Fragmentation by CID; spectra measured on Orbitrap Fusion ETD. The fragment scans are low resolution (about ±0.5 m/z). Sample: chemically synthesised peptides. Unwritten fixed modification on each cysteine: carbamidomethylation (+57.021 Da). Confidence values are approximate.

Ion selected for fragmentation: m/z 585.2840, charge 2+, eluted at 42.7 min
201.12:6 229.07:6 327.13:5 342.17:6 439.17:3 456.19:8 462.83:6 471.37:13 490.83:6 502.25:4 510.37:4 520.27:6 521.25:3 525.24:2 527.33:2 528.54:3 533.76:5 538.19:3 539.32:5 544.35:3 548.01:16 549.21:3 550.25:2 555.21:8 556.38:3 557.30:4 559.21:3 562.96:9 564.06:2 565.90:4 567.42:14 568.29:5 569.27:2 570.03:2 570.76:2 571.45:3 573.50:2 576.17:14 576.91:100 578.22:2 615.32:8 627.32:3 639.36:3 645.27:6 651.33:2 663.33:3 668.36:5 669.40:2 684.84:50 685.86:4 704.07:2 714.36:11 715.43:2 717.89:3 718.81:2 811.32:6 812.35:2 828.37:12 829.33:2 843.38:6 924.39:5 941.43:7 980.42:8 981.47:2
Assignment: DILCLVEHNG (secure)
Mods: only the fixed ones | Elemental formula: C49H80N14O17S | Monoisotopic mass: 1168.5547 Da | Observed mass: 1168.553 Da | Peptide ends: one end was not made by the enzyme
Assignments: {"y3": 327.13, "y4": 456.19, "y5": 555.21, "y6": 668.36, "y7": 828.37, "y8": 941.43, "y8++": 471.37, "b2": 229.07, "b3": 342.17, "b4": 502.25, "b5": 615.32, "b6": 714.36, "b7": 843.38, "b8": 980.42, "b9++": 548.01, "y4-NH3": 439.17, "y5-NH3": 538.19, "y6-NH3": 651.33, "y7-NH3": 811.32, "y8-NH3": 924.39, "a2": 201.12, "p-H2O++": 576.17, "y5 isotope": 556.38, "y6 isotope": 669.40, "b6 isotope": 715.43, "y7-NH3 isotope": 812.35, "y7 isotope": 829.33, "b8 isotope": 981.47}